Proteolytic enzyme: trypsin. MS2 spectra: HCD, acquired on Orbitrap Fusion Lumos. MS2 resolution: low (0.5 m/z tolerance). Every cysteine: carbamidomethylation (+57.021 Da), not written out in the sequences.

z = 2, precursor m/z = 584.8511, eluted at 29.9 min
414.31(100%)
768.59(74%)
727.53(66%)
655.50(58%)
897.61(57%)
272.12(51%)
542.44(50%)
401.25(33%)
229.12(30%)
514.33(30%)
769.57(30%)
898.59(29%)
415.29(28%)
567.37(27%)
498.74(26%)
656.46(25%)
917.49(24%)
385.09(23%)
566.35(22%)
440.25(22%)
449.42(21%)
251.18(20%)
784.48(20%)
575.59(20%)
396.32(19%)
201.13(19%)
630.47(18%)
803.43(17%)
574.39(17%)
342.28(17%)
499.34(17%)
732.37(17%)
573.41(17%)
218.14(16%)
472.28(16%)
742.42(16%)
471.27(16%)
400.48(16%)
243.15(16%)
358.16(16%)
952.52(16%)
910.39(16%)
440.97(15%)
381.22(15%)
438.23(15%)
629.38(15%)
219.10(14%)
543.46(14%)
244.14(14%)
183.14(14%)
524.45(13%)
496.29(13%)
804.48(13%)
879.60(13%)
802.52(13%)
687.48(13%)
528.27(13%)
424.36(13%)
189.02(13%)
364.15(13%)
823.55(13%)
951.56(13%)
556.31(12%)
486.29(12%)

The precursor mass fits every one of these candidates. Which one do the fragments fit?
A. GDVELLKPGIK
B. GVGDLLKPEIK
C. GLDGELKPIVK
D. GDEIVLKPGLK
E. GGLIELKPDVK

Option A. Matched ions (b and y): 12 for A, 5 for B, 3 for C, 8 for D and 4 for E.

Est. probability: 99%
Annotated peaks: y4 at 414.31, y7 at 768.59, y6 at 655.50, y8 at 897.61, b3 at 272.12, y5 at 542.44, b4 at 401.25, b5 at 514.33, y7 isotope at 769.57, y8 isotope at 898.59, y4 isotope at 415.29, y6 isotope at 656.46, y8^2+ at 449.42, y4-H2O at 396.32, y5 isotope at 543.46, b5-H2O at 496.29, y8-H2O at 879.60